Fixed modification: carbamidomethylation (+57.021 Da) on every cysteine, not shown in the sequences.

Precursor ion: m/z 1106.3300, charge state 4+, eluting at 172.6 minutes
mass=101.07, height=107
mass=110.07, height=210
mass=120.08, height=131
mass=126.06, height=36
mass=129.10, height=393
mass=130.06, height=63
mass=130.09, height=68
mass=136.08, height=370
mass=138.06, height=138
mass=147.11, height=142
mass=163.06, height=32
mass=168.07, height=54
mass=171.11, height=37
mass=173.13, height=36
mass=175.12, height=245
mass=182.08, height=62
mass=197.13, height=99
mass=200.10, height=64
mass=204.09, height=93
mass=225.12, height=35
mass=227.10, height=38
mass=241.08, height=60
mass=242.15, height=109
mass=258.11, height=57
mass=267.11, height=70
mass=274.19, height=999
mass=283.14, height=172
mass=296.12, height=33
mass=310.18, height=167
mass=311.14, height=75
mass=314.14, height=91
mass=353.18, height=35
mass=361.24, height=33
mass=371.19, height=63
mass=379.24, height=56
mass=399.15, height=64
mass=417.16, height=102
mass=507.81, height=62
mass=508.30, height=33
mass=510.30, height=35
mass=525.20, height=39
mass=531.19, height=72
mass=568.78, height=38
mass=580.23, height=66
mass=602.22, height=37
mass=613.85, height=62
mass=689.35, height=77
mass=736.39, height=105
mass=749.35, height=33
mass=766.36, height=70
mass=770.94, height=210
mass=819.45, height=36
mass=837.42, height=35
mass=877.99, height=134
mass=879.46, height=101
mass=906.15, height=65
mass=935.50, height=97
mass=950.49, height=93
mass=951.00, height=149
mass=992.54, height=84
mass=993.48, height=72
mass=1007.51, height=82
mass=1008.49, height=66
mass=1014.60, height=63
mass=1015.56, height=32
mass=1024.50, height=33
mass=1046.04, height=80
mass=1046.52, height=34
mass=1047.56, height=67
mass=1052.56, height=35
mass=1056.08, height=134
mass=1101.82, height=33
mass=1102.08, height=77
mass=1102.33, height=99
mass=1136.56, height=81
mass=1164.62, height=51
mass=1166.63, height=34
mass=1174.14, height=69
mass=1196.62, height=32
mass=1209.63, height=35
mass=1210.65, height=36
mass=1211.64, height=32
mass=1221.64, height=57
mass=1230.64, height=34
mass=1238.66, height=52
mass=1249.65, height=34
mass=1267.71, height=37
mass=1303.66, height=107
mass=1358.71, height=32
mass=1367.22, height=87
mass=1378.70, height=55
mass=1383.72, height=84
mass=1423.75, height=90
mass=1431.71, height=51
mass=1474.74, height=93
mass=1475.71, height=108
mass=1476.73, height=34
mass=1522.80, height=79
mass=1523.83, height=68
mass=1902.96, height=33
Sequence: KLHEEEIQELQAQIQEQ(deam)HVQIDVDVSKPDLTAALRDVR
Posterior probability: 75%
Other candidates: KLHEEEIQELQAQIQ(deam)EQHVQIDVDVSKPDLTAALRDVR (10%); KLHEEEIQELQAQIQEQHVQIDVDVSKPDLTAALRDVR as its M+1 isotope (10%)
Neutral mass: 4421.291 Da
Peak assignments (top candidate): 101.07 imm Q | 110.07 imm H | 175.12 y1 | 200.10 QA internal | 242.15 IQ internal | 258.11 QE internal | 267.11 HE internal | 274.19 y2 | 353.18 EIQ-H2O internal | 361.24 b3-H2O | 371.19 EIQ internal | 379.24 b3 | 507.81 y9++ | 525.20 HEEE internal | 568.78 b9++ | 613.85 y11++ | 689.35 b11++ | 749.35 b6-NH3 | 766.36 b6 | 770.94 y14++ | 819.45 y15-H2O++ | 877.99 y16++ | 879.46 b7 | 935.50 y17++ | 1007.51 b8 | 1014.60 y9 | 1046.04 y36++++ | 1047.56 y19-NH3++ | 1056.08 y19++ | 1101.82 prec-H2O++++ | 1102.08 prec-NH3++++ | 1102.33 prec-NH3++++ isotope | 1136.56 b9 | 1174.14 y21++ | 1221.64 a10 | 1238.66 y22++ | 1249.65 b10 | 1358.71 y24-NH3++ | 1367.22 y24++ | 1383.72 b36+++ | 1423.75 y25++ | 1431.71 b12-NH3

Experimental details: The sample comes from Homo sapiens. Sample details: material: peripheral blood mononuclear cells; treatment: inflammatory stimulation plus dexamethasone; extract: nuclear proteins; method: Q Exactive LC-MS/MS. Peptides were generated by digestion with trypsin. The method of fragmentation was HCD.